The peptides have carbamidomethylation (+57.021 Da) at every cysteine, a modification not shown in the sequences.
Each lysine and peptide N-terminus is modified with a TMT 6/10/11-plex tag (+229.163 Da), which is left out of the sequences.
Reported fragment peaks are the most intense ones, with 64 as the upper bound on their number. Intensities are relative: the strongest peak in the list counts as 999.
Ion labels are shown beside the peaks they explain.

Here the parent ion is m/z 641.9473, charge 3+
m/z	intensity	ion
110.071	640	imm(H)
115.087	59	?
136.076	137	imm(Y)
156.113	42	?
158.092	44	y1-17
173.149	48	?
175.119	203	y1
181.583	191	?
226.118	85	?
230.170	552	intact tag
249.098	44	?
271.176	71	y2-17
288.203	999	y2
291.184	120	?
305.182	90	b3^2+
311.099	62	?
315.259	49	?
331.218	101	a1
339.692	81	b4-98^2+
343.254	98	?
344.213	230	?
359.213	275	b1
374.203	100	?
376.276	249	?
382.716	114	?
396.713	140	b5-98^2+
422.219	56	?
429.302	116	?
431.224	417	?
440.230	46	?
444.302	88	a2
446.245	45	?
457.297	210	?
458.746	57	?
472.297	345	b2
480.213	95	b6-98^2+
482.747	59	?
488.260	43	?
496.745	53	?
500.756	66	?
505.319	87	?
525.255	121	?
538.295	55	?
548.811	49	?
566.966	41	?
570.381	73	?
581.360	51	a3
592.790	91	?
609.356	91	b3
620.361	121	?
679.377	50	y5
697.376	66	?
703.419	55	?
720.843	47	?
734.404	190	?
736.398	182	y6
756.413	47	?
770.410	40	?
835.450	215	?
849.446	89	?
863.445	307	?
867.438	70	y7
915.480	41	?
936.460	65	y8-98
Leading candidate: ELHS[Phospho]NS[Phospho]MGYIDIR, probability 99%
Protein: Uncharacterized protein (PF3D7_1359900, A0A5K1K916) | Protein positions: 357-369 | Precursor neutral mass: 1922.820 Da | Order taken from the database: S4-S6, Y9-D11

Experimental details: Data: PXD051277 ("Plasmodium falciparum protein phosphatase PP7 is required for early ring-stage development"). The material is from Plasmodium falciparum 3D7. Conditions of this sample: strain: 3D7 DiCre PP7-HA:loxP; material: schizonts (saponin-lysed parasite pellet); medium: RPMI 1640 with Albumax II in human erythrocytes; extract: SMOAC phosphopeptide enrichment, basic reversed-phase fractionation; tmt channels: vehicle (DMSO) vs rapamycin-induced PP7 disruption, 5 each; fraction: fraction 4. The proteins had been digested by trypsin. The fragmentation method was HCD, and the measurements were made on Orbitrap Eclipse.